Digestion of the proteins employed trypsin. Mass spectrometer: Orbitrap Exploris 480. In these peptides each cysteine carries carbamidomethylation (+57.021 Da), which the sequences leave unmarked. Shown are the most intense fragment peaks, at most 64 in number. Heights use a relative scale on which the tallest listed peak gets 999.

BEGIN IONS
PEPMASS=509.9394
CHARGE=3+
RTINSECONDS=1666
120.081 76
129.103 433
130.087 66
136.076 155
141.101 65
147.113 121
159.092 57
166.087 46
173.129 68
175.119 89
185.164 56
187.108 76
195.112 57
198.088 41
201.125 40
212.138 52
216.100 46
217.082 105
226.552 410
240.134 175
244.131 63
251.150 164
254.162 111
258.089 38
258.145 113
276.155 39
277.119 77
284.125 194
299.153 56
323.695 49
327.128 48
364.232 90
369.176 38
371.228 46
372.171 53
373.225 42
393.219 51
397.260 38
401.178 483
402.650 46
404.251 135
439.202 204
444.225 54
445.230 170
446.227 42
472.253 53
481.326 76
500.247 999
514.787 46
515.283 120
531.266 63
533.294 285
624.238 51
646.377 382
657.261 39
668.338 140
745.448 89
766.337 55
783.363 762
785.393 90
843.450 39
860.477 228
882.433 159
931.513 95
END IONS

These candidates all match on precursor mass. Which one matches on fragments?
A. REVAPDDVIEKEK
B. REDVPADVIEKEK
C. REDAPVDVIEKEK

Option: B; peptide: REDVPADVIEKEK.

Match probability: 99%
Matched peaks: y1-H2O 129.103; y1-NH3 130.087; y1 147.113; y2-H2O 258.145; y2 276.155; int. PAD 284.125; b5^2 299.153; y5^2 323.695; int. IEK 371.228; y6^2 373.225; b3 401.178; y3 404.251; a4 472.253; b4 500.247; y9^2 514.787; y4-H2O 515.283; y4 533.294; y5 646.377; b6 668.338; y6 745.448; b7-NH3 766.337; b7 783.363; y7-NH3 843.450; y7 860.477; b8 882.433; y8 931.513